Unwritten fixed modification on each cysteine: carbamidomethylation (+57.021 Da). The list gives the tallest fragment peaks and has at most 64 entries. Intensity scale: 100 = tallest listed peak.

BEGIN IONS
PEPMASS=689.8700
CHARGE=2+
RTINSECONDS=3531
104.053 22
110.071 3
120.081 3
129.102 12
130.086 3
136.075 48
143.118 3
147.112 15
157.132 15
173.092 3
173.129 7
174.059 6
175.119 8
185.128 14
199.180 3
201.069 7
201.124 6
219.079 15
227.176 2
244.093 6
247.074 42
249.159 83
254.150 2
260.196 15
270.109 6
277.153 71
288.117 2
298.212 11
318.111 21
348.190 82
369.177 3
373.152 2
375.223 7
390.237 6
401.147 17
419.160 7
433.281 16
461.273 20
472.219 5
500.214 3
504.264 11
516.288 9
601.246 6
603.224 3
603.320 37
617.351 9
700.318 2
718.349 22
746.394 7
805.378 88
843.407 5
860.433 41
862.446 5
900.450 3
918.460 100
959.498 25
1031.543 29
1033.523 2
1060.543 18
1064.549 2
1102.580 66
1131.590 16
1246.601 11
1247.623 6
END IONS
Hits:
1. YIAILSDSGANVR	0.99
PTMs: none
Bonds covered: 8 of 12
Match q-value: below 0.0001
Protein match: Enolase (A0A7M7H5E7)
Protein positions: 134-146
Observed mass: 1377.725 Da
Peak identities:
* 175.119 = y1
* 516.288 = y5
* 603.320 = y6
* 718.349 = y7
* 805.378 = y8
* 918.460 = y9
* 1031.543 = y10
* 1102.580 = y11
* 277.153 = b2
* 348.190 = b3
* 461.273 = b4
* 900.450 = y9-18
* 249.159 = a2
* 433.281 = a4
* 157.132 = IA-28 internal
* 173.129 = LS-28 internal
* 185.128 = IA internal
* 199.180 = IL-28 internal
* 201.124 = LS internal
* 227.176 = IL internal
* 298.212 = IAI internal
* 136.075 = imm. Y

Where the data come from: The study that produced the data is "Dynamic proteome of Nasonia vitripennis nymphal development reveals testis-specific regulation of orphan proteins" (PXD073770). Sample origin: Nasonia vitripennis. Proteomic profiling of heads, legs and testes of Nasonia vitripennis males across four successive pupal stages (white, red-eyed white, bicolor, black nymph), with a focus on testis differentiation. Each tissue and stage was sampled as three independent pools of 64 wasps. The proteins had been digested by trypsin. The instrument used was Q Exactive HF.